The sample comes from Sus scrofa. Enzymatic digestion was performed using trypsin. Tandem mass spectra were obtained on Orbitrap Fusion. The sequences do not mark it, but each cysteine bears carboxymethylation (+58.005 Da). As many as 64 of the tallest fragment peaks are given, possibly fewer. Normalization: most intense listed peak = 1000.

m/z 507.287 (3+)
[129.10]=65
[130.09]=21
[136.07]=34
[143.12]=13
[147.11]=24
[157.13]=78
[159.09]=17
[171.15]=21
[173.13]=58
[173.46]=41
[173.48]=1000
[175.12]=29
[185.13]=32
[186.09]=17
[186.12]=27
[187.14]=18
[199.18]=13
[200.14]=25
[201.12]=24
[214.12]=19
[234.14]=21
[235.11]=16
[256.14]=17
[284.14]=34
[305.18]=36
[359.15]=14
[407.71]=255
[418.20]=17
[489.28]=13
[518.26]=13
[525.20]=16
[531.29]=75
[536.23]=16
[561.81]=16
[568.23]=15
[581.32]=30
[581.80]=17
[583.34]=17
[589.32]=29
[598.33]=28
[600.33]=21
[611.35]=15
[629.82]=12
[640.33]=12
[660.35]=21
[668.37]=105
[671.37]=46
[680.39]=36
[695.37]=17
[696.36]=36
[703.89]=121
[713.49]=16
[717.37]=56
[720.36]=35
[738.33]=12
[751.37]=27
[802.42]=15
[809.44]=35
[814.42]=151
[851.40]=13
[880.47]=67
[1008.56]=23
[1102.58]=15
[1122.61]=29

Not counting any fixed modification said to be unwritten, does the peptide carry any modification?
No, none to report.

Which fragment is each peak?
703.89: y13++; 668.37: y12++; 157.13: a2+; 880.47: y8+; 129.10: y1-H2O+; 696.36: y6+; 305.18: y3+; 809.44: y7+; 136.07: imm. Y; 185.13: b2+; 581.32: y5+; 1122.61: y10+; 147.11: y1+; 201.12: y4-NH3++; 1008.56: y9+; 234.14: y2+; 130.09: y1-NH3+; 695.37: y13-NH3++; 561.81: y10++; 611.35: y11++; 1102.58: b10+

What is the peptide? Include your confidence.
1. IANVNKALDYIASK: 0.99

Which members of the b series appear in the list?
b2 and b10.

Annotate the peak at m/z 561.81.
The peak at m/z 561.81 comes from y10++, that is, the last 10 residues (NKALDYIASK), charge 2+.

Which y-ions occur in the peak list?
y1, y2, y3, y5, y6, y7, y8, y9, y10, y11, y12 and y13.